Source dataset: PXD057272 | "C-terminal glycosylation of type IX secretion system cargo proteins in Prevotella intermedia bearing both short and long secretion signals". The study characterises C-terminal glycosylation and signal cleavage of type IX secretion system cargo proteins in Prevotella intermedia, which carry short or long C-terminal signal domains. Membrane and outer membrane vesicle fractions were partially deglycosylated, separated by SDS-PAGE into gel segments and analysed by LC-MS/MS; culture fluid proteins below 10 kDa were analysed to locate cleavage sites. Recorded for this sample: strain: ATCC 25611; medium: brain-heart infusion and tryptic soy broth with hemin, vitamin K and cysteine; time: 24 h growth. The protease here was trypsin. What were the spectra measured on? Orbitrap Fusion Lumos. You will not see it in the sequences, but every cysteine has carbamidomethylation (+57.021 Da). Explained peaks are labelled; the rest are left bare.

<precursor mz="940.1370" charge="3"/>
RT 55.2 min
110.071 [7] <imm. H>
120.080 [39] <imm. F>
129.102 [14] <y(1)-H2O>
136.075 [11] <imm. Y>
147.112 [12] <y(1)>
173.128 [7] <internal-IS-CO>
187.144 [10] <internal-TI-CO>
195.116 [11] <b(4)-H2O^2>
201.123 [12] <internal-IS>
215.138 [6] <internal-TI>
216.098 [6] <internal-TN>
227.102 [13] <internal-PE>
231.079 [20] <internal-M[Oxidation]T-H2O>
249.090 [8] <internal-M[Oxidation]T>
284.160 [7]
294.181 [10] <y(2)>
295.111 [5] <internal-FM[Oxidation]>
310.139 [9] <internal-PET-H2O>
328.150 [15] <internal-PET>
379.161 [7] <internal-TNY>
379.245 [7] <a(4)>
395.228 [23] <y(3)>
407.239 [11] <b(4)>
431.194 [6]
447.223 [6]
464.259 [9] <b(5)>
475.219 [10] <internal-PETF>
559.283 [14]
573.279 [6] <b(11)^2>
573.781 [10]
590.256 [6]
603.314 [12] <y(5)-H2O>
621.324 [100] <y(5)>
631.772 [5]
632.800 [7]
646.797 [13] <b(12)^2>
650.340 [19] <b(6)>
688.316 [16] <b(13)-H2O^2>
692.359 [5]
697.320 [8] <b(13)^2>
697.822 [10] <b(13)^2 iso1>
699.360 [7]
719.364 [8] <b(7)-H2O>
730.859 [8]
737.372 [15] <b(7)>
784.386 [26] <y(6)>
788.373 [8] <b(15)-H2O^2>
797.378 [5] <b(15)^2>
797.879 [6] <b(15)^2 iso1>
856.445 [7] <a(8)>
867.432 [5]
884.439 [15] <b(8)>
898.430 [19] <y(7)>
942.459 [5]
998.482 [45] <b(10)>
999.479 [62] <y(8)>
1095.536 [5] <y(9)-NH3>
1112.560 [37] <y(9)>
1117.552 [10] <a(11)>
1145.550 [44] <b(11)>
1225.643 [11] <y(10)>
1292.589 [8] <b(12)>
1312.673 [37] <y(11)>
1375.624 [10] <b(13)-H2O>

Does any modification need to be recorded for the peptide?
Yep: oxidation on M12.

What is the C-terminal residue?
It is lysine (K).

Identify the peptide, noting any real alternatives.
IGVHGWSFGGFM[Oxidation]TISLLTNYPETFK
Estimated confidence: 99%